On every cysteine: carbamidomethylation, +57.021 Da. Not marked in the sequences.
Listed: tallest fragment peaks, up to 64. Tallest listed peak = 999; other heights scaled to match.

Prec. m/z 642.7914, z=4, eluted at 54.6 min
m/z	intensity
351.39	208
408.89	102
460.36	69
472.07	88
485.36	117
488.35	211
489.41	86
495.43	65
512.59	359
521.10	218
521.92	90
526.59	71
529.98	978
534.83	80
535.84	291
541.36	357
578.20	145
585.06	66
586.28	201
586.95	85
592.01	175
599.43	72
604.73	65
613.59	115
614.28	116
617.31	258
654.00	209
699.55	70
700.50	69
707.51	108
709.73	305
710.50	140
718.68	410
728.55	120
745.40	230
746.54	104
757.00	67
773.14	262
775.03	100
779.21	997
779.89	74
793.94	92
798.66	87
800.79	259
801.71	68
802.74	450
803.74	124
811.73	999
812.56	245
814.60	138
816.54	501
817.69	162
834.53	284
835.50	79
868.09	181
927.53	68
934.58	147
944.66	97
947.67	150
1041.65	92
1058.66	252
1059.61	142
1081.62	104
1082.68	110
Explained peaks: y3 +FGK = 351.39, y4 +H = 488.35, y6 +QE = 745.40, y7 +A = 816.54, y8 +Q = 944.66, y9 +N = 1058.66, y9^2 = 529.98, y12^2 +E[+21.9819]LL = 718.68, y13^2 +W = 811.73, y13^3 = 541.36, y20^3 = 779.21, b8 = 834.53, b9 +I = 947.67, b12^2 +WE[+21.9819]L = 699.55, y5-H2O = 599.43, y8-NH3 = 927.53, b5-NH3 = 460.36, y7^2 or b8-H2O^2 = 408.89, y14^2 or b15-H2O^2 = 868.09, y4 M+1 = 489.41, y6 M+1 = 746.54, y7 M+1 = 817.69, b8 M+1 = 835.50, y9 M+1 = 1059.61
Top candidate: SM[+15.9949]GGKEDLIWELLNQAQEHFGK with a sodium ion in place of a proton (+21.982 Da) (unlocalised)
Posterior probability: 0.90
Alternative assignments: none in contention
From protein: Serotransferrin (TF, P02787); Position in protein: 274-295

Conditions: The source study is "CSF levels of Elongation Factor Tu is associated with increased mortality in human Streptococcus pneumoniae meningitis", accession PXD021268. The material is from Homo sapiens. Conditions of this sample: material: cerebrospinal fluid; clinical group: pneumococcal meningitis; time: hospital admission, before antibiotics. Digest: trypsin. Mass spectrometer: LTQ Orbitrap. Fragmentation method: CID. Fragment masses are of low resolution, good to about 0.5 m/z.